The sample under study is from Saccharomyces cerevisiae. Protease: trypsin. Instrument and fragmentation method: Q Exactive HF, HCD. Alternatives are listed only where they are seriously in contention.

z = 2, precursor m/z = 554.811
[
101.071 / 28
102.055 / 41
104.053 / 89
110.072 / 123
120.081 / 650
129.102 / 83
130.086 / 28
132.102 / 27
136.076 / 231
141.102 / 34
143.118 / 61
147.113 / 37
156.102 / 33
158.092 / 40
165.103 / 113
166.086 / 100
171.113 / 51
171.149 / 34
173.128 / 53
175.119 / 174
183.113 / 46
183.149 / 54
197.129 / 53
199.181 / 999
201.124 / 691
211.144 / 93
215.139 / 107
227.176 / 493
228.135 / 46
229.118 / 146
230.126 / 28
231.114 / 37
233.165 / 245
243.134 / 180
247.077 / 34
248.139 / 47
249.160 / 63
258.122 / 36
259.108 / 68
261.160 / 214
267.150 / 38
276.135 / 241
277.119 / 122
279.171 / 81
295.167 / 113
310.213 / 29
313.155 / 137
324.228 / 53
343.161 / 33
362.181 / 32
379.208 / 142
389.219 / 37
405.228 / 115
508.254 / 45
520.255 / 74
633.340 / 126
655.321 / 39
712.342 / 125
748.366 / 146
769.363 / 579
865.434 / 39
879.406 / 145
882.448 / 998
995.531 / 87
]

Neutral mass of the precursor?
In daltons, 1107.607, from (m/z − 1.00728) × 2.

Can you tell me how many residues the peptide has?
Residue count: 10.

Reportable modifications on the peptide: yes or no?
Nope.

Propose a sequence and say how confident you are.
IILGGFEGFR
ID confidence: very high
Could also be: n/a

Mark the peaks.
175.119: y1, 379.208: y3, 508.254: y4, 655.321: y5, 712.342: y6, 769.363: y7, 882.448: y8, 995.531: y9, 227.176: b2, 158.092: y1-NH3, 362.181: y3-NH3, 199.181: a2, 143.118: internal-LG-CO, 171.113: internal-LG, 228.135: internal-LGG, 259.108: internal-FE-H2O, 277.119: internal-FE, 102.055: Imm-E, 120.081: Imm-F

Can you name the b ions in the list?
b2.

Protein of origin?
ATP-dependent 6-phosphofructokinase subunit alpha (PFK1, P16861), residues 688 to 697.

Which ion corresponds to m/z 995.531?
The peak at m/z 995.531 belongs to y9, i.e. the last 9 residues (ILGGFEGFR), charge 1+.